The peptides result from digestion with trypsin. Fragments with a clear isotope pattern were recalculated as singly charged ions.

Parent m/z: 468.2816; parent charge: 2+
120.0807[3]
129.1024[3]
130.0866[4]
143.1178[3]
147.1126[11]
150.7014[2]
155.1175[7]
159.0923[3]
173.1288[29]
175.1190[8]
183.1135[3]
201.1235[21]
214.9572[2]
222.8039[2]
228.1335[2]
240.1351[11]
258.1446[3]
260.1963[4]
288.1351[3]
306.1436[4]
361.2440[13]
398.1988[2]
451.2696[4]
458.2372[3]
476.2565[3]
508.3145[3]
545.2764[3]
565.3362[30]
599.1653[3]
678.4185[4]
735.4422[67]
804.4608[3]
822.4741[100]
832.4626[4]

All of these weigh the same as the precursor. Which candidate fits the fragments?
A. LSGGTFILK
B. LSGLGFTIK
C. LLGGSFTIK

(B)
Per candidate, the matched b and y ions number 7 for A, 10 for B and 5 for C.

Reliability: confident
Peak identities: y8 at 822.47 | y7 at 735.44 | y5 at 565.34 | a2 at 173.13 | b2 at 201.12 | y3 at 361.24 | y1 at 147.11 | b3-H2O at 240.14 | int. GFT at 306.14 | y1-NH3 at 130.09 | y2 at 260.20 | y6 at 678.42 | imm F at 120.08 | y8-H2O at 804.46 | y4 at 508.31 | y1-H2O at 129.10 | b3 at 258.14 | int. GFT-H2O at 288.14 | b2-H2O at 183.11 | int. GLG at 228.13